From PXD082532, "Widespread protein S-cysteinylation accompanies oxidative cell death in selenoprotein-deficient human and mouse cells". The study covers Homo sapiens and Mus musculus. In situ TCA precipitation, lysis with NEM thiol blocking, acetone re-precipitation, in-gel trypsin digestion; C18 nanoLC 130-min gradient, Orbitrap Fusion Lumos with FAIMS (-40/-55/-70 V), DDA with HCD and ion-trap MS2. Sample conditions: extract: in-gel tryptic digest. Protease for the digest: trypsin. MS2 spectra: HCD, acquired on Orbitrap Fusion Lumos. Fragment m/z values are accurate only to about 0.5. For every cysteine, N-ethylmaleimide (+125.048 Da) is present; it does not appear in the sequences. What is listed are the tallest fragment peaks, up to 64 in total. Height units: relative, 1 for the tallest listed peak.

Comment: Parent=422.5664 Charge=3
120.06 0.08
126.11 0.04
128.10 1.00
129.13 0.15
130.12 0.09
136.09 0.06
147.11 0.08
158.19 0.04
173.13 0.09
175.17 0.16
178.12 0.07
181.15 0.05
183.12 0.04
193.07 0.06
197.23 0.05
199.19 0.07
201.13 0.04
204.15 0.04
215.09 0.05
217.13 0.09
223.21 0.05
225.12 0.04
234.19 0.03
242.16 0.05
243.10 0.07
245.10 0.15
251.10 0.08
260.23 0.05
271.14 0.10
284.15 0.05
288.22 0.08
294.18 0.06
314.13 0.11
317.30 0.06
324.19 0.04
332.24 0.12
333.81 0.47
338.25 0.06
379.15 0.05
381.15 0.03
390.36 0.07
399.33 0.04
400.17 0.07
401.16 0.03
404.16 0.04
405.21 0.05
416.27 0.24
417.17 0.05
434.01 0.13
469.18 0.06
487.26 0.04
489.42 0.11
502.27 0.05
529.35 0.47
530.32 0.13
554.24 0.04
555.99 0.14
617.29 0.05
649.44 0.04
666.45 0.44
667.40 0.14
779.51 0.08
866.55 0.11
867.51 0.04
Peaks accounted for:
- a1+, 128.10
- y1+, 175.17
- b2+, 271.14
- y2+, 288.22
- y5++, 333.81
- y6++, 390.36
- b3+, 400.17
- y3+, 416.27
- y3+ M+1, 417.17
- y7++, 434.01
- b4-H2O+, 469.18
- b4+, 487.26
- y4+, 529.35
- y4+ M+1, 530.32
- y9++, 555.99
- y5-NH3+, 649.44
- y5+, 666.45
- y5+ M+1, 667.40
- y6+, 779.51
- y7+, 866.55
- y7+ M+1, 867.51
Rank 1: [+42.0106]-IDESIHLQLR
Estimated probability: 85%
Could also be: none of these, 15%
Elemental formula: C55H92N16O18 | Mass error: -0.1 ppm | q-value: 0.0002 | Precursor neutral mass: 1264.677 Da